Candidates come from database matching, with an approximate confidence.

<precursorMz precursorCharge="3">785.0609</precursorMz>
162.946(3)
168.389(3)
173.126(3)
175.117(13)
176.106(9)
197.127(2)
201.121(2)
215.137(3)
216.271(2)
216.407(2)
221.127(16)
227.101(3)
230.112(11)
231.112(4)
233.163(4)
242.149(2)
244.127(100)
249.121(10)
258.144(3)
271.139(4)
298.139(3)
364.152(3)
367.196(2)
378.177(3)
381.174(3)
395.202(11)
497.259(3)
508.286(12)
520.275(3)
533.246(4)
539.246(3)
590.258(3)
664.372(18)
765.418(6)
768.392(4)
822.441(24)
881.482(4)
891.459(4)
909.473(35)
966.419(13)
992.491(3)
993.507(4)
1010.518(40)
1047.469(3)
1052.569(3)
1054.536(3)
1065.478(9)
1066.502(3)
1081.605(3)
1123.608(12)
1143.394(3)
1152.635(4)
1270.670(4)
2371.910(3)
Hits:
  FTFDSDLGTVFITSGTGVIGYR	99%
Elemental formula: C108H161N25O34; Calculated mass: 2352.1638 Da; Intensity explained: 54%; Bonds covered: 11 of 21; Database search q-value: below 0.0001; Protein's organism: Phaeodactylum tricornutum
Peak identities: internal TV-CO (173.126), y1+ (175.117), internal IT-H2O (197.127), internal TV (201.121), internal IT (215.137), a2+ (221.127), b2-H2O+ (231.112), b2+ (249.121), internal GTV (258.144), b3-H2O+ (378.177), y3+ (395.202), y4+ (508.286), y6+ (664.372), y7+ (765.418), y8+ (822.441), y9-H2O+ (891.459), y9+ (909.473), b9-H2O+ (966.419), y10+ (1010.518), b10-H2O+ (1065.478), y11+ (1123.608), y12+ (1270.670)

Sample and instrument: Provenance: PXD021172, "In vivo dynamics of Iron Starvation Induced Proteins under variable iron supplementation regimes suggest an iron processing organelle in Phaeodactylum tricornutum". The sample material stems from Phaeodactylum tricornutum. Conditions of this sample: material: cells. For digestion, trypsin was used. Instrument: Q Exactive Plus.